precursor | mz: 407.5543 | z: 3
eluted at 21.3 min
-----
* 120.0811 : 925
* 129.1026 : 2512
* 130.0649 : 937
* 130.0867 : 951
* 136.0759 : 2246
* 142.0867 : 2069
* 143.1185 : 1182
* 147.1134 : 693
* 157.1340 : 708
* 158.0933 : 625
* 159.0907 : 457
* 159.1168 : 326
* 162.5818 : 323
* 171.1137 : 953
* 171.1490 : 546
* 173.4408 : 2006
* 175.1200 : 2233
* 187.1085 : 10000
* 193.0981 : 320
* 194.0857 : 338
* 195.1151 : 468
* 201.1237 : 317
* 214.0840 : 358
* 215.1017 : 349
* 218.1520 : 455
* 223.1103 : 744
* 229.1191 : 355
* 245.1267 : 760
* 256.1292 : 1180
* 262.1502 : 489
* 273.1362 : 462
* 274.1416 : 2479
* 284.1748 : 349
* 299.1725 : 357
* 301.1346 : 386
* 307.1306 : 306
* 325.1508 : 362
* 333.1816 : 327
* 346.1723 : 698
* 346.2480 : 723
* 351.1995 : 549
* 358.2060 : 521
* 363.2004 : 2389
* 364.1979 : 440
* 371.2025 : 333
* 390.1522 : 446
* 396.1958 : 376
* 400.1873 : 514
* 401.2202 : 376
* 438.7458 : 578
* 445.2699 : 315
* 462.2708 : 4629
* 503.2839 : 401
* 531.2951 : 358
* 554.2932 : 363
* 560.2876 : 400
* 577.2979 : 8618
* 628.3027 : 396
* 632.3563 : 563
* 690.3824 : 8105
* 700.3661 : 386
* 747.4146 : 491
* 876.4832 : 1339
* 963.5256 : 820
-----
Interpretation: LGSSK[Carboxymethyl]IDVTSR
Confidence: medium, 75%
Runners-up: other - very low, 25%
Measured neutral mass: 1219.641 Da
Annotated peaks: internal DV-28 187.1085, y5 577.2979, y6 690.3824, y4 462.2708, internal SK[Carboxymethyl] 274.1416, y3 363.2004, y1 175.1200, y7 876.4832, a2 143.1185, internal SK[Carboxymethyl]-18 256.1292, b2 171.1137, y8 963.5256, y2-17 245.1267, y3-17 346.1723, y1-17 158.0933, y7^2 438.7458, y2 262.1502, y10^2 554.2932, internal ID 229.1191, internal DV 215.1017, internal VT 201.1237

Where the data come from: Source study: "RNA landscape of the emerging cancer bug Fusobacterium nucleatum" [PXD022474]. Sample species: Fusobacterium nucleatum subsp. nucleatum ATCC 23726. Sample conditions: strain: ATCC 23726. Digestion protease: trypsin. Fragmentation by HCD; spectra measured on Orbitrap Fusion.